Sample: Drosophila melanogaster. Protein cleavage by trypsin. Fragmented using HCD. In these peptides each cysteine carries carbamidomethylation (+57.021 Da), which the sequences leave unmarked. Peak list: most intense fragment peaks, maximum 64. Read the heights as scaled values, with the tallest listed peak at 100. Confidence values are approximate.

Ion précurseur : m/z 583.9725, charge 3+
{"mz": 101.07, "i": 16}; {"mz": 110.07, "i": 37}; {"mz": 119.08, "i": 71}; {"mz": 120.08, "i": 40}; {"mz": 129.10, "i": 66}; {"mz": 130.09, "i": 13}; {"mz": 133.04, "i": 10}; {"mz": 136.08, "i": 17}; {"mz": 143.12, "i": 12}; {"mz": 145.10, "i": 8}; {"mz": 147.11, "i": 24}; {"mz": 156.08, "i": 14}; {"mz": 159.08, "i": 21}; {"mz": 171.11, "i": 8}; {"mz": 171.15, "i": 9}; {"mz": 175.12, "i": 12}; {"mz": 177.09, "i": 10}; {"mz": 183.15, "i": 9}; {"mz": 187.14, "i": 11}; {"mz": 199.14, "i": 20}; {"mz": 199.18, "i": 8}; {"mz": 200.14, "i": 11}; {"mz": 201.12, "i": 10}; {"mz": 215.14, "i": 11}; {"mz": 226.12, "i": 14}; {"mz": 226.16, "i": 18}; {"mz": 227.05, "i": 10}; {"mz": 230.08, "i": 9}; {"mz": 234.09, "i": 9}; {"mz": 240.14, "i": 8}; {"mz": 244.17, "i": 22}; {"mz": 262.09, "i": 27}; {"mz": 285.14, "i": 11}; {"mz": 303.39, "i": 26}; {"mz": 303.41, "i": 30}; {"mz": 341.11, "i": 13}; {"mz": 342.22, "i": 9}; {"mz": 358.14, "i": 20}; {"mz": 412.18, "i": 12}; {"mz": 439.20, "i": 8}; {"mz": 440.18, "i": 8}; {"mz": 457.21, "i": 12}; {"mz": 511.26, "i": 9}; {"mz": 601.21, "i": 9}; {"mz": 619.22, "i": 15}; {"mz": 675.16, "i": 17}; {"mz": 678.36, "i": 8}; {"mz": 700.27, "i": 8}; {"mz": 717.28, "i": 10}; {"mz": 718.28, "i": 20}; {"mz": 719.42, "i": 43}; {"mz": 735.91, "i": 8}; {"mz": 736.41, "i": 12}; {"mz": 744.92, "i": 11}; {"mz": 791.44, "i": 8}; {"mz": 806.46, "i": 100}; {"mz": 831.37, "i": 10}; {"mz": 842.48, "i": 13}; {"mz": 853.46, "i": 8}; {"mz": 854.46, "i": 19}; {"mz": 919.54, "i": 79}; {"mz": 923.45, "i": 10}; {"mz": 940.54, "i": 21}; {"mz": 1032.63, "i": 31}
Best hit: TCQNDVILSGYRVPK [99%]
PTMs: only the fixed ones
Theoretical neutral mass: 1748.8880 Da
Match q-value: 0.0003
Observed mass: 1748.896 Da
Labelled peaks:
806.46 → y7
919.54 → y8
129.10 → y1-18
719.42 → y6
1032.63 → y9
262.09 → b2
147.11 → y1
244.17 → y2
718.28 → b6
358.14 → internal QND
226.16 → y2-18
136.08 → Imm-Y
101.07 → Imm-Q
619.22 → b5
130.09 → y1-17
736.41 → y13-17^2+
457.21 → internal QNDV
744.92 → y13^2+
831.37 → b7
133.04 → Imm-C(cam)
601.21 → b5-18
234.09 → a2
700.27 → b6-18
735.91 → y13-18^2+